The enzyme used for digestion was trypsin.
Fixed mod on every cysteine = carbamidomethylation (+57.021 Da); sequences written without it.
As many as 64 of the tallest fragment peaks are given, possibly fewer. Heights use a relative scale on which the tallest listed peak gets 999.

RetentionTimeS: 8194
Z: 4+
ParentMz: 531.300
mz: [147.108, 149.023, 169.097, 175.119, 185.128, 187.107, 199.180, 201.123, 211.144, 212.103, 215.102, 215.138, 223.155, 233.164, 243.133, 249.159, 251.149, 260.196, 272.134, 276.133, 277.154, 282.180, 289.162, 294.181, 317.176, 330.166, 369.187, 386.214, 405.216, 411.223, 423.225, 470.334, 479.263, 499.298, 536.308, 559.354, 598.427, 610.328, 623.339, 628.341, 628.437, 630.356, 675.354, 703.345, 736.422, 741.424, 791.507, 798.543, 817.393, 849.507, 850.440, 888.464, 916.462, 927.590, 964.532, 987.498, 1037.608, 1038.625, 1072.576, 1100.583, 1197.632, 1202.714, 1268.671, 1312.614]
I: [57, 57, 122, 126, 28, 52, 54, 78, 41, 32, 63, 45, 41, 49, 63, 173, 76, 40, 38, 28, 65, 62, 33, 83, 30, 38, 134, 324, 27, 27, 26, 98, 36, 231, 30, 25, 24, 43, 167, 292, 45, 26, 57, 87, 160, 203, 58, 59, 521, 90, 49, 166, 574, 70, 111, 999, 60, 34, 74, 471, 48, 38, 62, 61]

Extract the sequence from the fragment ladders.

Given a precursor m/z of 531.300 and a charge of 4+, the neutral mass equals 2121.171 Da.

Starting from water plus a proton (19.018), the y series reads from the C-terminus:
y1 175.119: +156.101 = R
y2 289.162: +114.043 = N
y3 386.214: +97.052 = P
y4 499.298: +113.084 = L/I
y5 628.341: +129.043 = E
y6 741.424: +113.083 = L/I
Beyond the last y ion, up to the whole peptide (MH+): 1380.75 = residues not identified by this step

b series, N-terminal residue first, counted from a proton (1.007):
b2 251.149: +250.142 = a gap consistent with H + L/I
b4 479.263: +228.114 = a gap consistent with D + L/I, or E + V
b6 703.345: +224.082 = a gap consistent with H + S
b7 817.393: +114.048 = N
b8 916.462: +99.069 = V
b9 987.498: +71.036 = A
b10 1100.583: +113.085 = L/I
b11 1197.632: +97.049 = P
b12 1268.671: +71.039 = A

Given the precursor mass, the b ion at 1268.671 and the y ion at 741.424 break bonds that are 113.09 apart: L/I

Reading, N- to C-terminus: [250.142][228.114][224.082]NVALPALLELPNR (unresolved stretches are given as masses). I and L are not distinguished.

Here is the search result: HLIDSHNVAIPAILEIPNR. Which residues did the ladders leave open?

250.142 = HL (calculated 250.143)
228.114 = ID (calculated 228.111)
224.082 = SH (calculated 224.091)
The whole peptide comes to 2121.169 Da, against 2121.171 measured.

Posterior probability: 99%
Peak labels: 169.097 (internal PA) | 175.119 (y1) | 185.128 (internal AI) | 211.144 (internal IP) | 212.103 (internal PN) | 215.138 (internal LE-28) | 223.155 (a2) | 243.133 (internal LE) | 251.149 (b2) | 272.134 (y2-17) | 282.180 (internal AIP) | 289.162 (y2) | 369.187 (y3-17) | 386.214 (y3) | 479.263 (b4) | 499.298 (y4) | 610.328 (y5-18) | 628.341 (y5) | 675.354 (a6) | 703.345 (b6) | 741.424 (y6) | 817.393 (b7) | 888.464 (a8) | 916.462 (b8) | 987.498 (b9) | 1100.583 (b10) | 1197.632 (b11) | 1268.671 (b12)